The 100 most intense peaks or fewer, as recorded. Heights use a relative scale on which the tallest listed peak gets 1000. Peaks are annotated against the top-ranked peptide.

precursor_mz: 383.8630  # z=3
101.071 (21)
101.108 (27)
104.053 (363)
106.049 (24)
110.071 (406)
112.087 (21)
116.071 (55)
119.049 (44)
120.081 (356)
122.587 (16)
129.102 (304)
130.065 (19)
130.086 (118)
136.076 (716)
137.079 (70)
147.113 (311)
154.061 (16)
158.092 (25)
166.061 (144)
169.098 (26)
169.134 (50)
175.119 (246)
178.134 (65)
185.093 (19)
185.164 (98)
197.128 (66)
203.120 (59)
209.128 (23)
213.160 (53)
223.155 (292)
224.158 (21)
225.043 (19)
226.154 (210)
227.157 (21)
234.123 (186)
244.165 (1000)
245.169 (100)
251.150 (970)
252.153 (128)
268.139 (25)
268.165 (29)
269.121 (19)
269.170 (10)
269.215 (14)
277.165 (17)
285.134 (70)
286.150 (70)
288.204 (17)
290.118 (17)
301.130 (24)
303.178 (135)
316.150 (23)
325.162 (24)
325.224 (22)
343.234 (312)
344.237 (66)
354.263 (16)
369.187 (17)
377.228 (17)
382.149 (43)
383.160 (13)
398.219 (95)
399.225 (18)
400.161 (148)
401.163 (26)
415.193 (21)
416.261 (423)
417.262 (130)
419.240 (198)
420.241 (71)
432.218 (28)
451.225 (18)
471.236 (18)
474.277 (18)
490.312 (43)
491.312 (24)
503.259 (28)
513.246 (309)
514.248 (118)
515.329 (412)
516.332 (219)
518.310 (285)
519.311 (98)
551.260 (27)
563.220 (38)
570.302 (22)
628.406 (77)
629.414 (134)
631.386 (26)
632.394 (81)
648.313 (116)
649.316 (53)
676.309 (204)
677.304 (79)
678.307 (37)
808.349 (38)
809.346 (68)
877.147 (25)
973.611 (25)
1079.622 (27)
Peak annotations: 101.11: imm. K, 104.05: imm. M, 110.07: imm. H, 120.08: imm. F, 122.59: y2^2, 129.10: y1-H2O, 130.09: y1-NH3, 136.08: imm. Y, 137.08: imm. Y M+1, 147.11: y1, 169.13: int VP-CO, 197.13: int VP, 223.16: a2, 224.16: a2 M+1, 226.15: y2-H2O, 227.16: y2-H2O M+1, 244.17: y2, 245.17: y2 M+1, 251.15: b2, 252.15: b2 M+1, 285.13: int HF, 325.22: y3-H2O, 343.23: y3, 344.24: y3 M+1, 398.22: b3, 399.23: b3 M+1, 400.16: int HFD, 401.16: int HFD M+1, 474.28: y4, 513.25: b4, 514.25: b4 M+1, 648.31: a5, 649.32: a5 M+1, 676.31: b5
Best hit: IHFDYMVPK (prob. 99%)
Molecular formula: C55H80N12O13S; Precursor error: -1.5 ppm; Share of listed intensity explained: 62%; Neutral mass: 1148.567 Da
Apparently also in the isolation window: HLPAVIVIQR, charge 3, m/z 382.58; its peaks: 175.12: y1, 303.18: y2, 416.26: y3, 419.24: b4, 515.33: y4, 518.31: b5

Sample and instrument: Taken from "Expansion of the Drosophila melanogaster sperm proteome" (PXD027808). Source species: Drosophila melanogaster. Protease used: trypsin. The instrument used was Q Exactive.